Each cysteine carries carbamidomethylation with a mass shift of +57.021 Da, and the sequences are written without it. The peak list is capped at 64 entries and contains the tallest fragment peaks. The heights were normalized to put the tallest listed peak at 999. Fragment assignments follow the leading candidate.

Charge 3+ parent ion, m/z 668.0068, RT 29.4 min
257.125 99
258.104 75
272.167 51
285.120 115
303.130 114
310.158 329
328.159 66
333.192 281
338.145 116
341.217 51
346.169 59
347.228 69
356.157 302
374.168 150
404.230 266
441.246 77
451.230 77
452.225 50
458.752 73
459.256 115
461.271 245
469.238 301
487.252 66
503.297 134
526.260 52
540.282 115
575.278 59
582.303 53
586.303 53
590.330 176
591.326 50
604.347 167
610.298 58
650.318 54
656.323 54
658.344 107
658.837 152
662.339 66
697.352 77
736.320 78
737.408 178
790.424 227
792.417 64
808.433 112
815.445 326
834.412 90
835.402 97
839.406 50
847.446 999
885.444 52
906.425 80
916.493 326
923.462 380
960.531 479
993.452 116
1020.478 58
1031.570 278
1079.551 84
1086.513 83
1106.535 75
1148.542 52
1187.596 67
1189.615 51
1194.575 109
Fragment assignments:
ion	m/z
b8	923.46
y5	815.45
y6	916.49
y4	461.27
b7-H2O	790.42
b6	737.41
b5	590.33
y7^2	540.28
b7	808.43
y8	1194.58
y7	1079.55
b9	1086.51
b8-NH3	906.43
y6^2	458.75
y3	347.23
b10	1187.60
prec-NH3^3	662.34
int(K[+226.0776]NI)	582.30
Sequences that fit:
* KLNSFFADYTK[+226.0776]NISK | probable
Mods: biotinylation on K11
Monoisotopic mass: 2001.0030 Da
Precursor mass error: -2.2 ppm
Bonds covered: 8 of 14
From protein: Pilus assembly protein PilZ (BHS09_12120, A0A4Y6CYM1)
Position in protein: 26-40
Neutral mass: 2000.999 Da
Order not shown by the fragments: K1-F5, I13-K15

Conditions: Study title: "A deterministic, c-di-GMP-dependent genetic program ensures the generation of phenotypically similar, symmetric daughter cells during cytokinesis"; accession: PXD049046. Sample: Myxococcus xanthus. Sample conditions: material: cells; treatment: biotin 100 µM and cephalexin 35 µg/ml; time: 4 h; medium: 1% CTT liquid medium; extract: streptavidin enrichment of biotinylated proteins, on-bead tryptic digest. Proteins were digested with trypsin. Fragmentation: HCD; instrument: Orbitrap Exploris 480.